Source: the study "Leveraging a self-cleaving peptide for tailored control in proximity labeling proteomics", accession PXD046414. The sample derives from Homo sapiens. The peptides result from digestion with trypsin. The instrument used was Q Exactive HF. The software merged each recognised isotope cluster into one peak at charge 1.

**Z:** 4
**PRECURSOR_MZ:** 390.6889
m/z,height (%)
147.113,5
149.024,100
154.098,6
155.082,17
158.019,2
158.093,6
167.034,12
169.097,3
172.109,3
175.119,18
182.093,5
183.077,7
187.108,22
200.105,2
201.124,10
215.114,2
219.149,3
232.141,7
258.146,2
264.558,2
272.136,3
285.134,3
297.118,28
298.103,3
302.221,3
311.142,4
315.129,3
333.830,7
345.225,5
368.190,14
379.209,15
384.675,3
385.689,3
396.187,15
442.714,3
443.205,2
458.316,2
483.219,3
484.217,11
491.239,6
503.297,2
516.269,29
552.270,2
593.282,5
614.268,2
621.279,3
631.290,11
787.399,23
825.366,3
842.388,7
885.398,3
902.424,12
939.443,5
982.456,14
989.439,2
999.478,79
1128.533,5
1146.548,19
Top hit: QADVFPDRDHFGR
Assignment confidence: very strong
Modifications: none
Error: -0.8 ppm
Share of listed intensity explained: 59%
Bonds covered: 11 of 12
Protein: Methylcrotonoyl-CoA carboxylase beta chain, mitochondrial (MCCC2, Q9HCC0)
Taxon: Homo sapiens
Precursor neutral mass: 1558.726 Da
Residues whose order the peaks leave open: Q1-A2
Peak assignments: y1-NH3 158.093 | a2 172.109 | y1 175.119 | b2-H2O 182.093 | b2-NH3 183.077 | b2 200.105 | y2-NH3 215.114 | y2 232.141 | internal DR 272.136 | internal HF 285.134 | b3-H2O 297.118 | b3-NH3 298.103 | b3 315.129 | y8³⁺ 333.830 | y3 379.209 | y6-NH3²⁺ 385.689 | b4-H2O 396.187 | y7-H2O²⁺ 442.714 | y7-NH3²⁺ 443.205 | internal PDRD 484.217 | y8-H2O²⁺ 491.239 | y4 516.269 | y5-NH3 614.268 | internal PDRDH 621.279 | y5 631.290 | y6 787.399 | y7-NH3 885.398 | y7 902.424 | y8-NH3 982.456 | y8 999.478 | y9-H2O 1128.533 | y9 1146.548